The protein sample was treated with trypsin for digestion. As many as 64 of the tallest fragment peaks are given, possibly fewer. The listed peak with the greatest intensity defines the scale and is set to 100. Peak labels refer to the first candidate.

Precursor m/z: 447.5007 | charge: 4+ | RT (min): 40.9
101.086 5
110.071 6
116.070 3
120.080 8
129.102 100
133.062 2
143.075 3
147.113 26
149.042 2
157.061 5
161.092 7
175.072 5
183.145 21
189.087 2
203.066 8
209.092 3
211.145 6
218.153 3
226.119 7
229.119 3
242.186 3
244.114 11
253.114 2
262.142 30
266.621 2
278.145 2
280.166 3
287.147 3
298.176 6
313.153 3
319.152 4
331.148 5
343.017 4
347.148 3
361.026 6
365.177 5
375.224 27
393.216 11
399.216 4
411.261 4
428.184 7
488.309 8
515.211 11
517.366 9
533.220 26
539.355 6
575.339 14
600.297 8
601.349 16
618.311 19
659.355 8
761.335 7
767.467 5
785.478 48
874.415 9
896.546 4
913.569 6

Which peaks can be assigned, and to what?
129.102 (y1-H2O), 785.478 (y7), 262.142 (y2), 375.224 (y3), 147.113 (y1), 533.220 (b5), 575.339 (y5), 515.211 (b5-H2O), 874.415 (b8), 488.309 (y4), 203.066 (b2), 761.335 (b7), 211.145 (internal PI), 913.569 (y8), 298.176 (internal PIS), 767.467 (y7-H2O), 175.072 (a2), 896.546 (y8-NH3), 411.261 (internal PISL), 229.119 (internal LD), 313.153 (b3-H2O), 280.166 (internal PIS-H2O), 242.186 (internal LK)

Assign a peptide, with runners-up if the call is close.
SDKDSLDLKPISLLDK
ID confidence: 0.99

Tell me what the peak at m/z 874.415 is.
The ion b8 accounts for m/z 874.415: the first 8 residues (SDKDSLDL), charge 1+.

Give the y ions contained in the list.
y1, y2, y3, y4, y5, y7 and y8.